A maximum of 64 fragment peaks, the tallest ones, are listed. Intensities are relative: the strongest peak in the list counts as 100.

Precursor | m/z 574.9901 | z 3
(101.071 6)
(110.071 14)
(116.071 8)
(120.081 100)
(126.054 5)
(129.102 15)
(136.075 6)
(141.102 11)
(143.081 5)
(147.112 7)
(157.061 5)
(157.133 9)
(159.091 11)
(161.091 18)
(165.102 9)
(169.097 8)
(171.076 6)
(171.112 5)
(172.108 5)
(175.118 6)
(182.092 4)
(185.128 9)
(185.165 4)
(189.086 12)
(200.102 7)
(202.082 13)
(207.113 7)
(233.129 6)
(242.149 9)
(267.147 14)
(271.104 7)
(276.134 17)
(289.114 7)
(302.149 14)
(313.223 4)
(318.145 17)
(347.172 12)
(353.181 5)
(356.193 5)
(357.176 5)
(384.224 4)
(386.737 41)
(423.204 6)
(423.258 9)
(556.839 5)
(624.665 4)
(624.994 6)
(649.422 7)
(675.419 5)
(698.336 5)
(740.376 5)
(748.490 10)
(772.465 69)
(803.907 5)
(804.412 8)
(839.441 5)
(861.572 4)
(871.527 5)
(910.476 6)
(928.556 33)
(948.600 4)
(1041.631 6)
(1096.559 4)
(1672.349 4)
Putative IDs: {"TSFFQAIGVPTK(cam)ITR": "70%", "none of these": "30%"}
Matched peaks:
| m/z | ion |
|---|---|
| 175.118 | y1 |
| 675.419 | y5 |
| 772.465 | y6 |
| 386.737 | y6 2+ |
| 871.527 | y7 |
| 928.556 | y8 |
| 1041.631 | y9 |
| 556.839 | y10 2+ |
| 189.086 | b2 |
| 171.076 | b2-H2O |
| 318.145 | b3-H2O |
| 161.091 | a2 |
| 157.133 | int AI-CO |
| 171.112 | int IG |
| 172.108 | int QA-CO |
| 185.128 | int AI |
| 200.102 | int QA |
| 242.149 | int AIG |
| 276.134 | int FQ |
| 347.172 | int FQA |
| 384.224 | int PTK(cam) |
| 423.204 | int FFQ |
| 101.071 | Imm-Q |
| 120.081 | Imm-F |

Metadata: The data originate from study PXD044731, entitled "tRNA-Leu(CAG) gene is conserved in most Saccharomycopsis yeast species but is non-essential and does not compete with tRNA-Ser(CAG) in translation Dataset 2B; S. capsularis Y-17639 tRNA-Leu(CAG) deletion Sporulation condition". Species sampled: Saccharomycopsis capsularis. Sample details: strain: NRRL Y-17639; genotype: tRNA-Leu(CAG) deletion; material: cells; treatment: sporulation condition; medium: YM agar; time: 24 days at 25 °C. Enzyme: trypsin. The spectra come from Q Exactive, and fragmentation was by HCD.